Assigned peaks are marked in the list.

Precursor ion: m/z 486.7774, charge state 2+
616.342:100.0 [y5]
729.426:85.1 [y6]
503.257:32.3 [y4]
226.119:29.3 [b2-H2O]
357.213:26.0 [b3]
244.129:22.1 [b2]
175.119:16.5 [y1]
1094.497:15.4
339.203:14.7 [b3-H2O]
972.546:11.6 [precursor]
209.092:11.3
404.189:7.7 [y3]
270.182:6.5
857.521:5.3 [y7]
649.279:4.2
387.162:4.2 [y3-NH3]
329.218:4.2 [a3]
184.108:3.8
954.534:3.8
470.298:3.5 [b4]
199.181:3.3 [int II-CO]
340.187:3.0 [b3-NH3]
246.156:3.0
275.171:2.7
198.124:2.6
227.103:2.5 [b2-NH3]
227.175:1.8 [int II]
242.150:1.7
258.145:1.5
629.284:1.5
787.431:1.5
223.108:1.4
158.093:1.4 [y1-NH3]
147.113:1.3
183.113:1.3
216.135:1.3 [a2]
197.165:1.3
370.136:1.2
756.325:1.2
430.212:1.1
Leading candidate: DKIIVNDR, probability 99%
Chemical formula: C41H73N13O14
Calculated monoisotopic mass: 971.5400 Da
Explained intensity: 85%
Backbone bonds with an ion: 6 of 7
Protein's organism: Mus musculus
Observed mass: 971.540 Da
Residues whose order the peaks leave open: N6-D7

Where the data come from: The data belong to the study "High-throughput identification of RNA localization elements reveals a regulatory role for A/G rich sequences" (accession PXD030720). Origin (species): Mus musculus. The study identifies RNA sequence elements in mouse 3′ UTRs that direct transcripts to neurites, using a massively parallel reporter assay in neuronal cell lines. Proteins binding the identified localization elements were found by pull-down with desthiobiotinylated RNA probes from lysates of differentiated CAD or N2a cells, followed by LC-MS/MS. Recorded for this sample: material: RNA pull-down eluate from differentiated neuronal cell lysate; extract: desthiobiotinylated RNA affinity purification. Protease used: trypsin. The instrument was Q Exactive HF. Fragment peaks have been charge-reduced to 1+ wherever their charge could be determined.